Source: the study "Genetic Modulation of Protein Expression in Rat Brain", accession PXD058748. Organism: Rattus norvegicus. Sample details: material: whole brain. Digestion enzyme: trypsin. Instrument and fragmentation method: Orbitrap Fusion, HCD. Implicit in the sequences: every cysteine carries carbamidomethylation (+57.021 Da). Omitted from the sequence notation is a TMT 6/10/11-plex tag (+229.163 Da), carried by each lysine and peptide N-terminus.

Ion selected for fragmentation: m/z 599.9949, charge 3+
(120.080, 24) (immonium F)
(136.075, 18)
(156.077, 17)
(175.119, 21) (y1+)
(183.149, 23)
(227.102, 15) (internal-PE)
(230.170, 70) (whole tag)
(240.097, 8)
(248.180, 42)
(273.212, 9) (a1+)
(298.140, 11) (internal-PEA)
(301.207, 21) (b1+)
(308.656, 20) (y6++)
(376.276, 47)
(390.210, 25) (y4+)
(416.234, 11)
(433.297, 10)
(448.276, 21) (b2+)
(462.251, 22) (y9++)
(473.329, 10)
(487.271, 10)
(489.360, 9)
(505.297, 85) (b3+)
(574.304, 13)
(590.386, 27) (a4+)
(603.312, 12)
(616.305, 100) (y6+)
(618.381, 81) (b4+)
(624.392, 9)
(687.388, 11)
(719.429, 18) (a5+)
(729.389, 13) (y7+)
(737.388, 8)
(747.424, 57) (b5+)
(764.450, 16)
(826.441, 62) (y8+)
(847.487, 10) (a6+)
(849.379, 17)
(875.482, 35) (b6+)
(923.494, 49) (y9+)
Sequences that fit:
1. AFGLEQPPLPEASGR, 99%
Modifications: only the fixed ones; Calculated mass: 1796.9624 Da; Error: +0.3 ppm; Backbone bonds with an ion: 11 of 14; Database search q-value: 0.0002; Order not shown by the fragments: P10-E11, A12-G14